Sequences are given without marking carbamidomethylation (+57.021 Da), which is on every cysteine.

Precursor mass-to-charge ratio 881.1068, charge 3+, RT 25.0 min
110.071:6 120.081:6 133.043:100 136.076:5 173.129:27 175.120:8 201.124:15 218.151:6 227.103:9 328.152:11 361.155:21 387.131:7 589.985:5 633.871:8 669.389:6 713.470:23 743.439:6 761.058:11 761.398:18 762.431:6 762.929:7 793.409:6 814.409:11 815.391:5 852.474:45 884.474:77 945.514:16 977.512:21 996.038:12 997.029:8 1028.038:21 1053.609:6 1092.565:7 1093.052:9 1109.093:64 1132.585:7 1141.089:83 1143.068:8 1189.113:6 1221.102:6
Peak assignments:
175.12 y1+
713.47 y7+
1053.61 y10+
633.87 y12++
669.39 y13++
762.43 y14++
884.47 y16++
977.51 y17++
1028.04 y18++
1092.57 y19++
1141.09 y20++
761.06 y20+++
1221.10 y21++
814.41 y21+++
201.12 b2+
361.16 b3+
852.47 y16-CH4SO++
945.51 y17-CH4SO++
996.04 y18-CH4SO++
1109.09 y20-CH4SO++
173.13 a2+
227.10 int. PE
328.15 int. PET
133.04 immonium C(cam)
761.40 y20+++ isotope
762.93 y14++ isotope
Proposed peptide: SLCPETWPM[Oxidation]WAGRPQDGVAVLVR
Confidence: secure, 99%
Error: +1.7 ppm
Bonds covered: 12 of 22
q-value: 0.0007
Protein match: Unconventional myosin-Ic (Myo1c, Q9WTI7)
Species: Mus musculus
Order not shown by the fragments: S1-L2, P8-M9, G12-R13, P14-D16, G17-V22

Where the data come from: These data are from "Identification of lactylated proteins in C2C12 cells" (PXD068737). Organism: Mus musculus. The sample: strain: C2C12; material: cells; treatment: lactate; dose: 50 mM; extract: anti-lactyl-lysine immunoprecipitation. Protease: trypsin. Peptides were fragmented with HCD and the spectra were recorded on Orbitrap Exploris 480.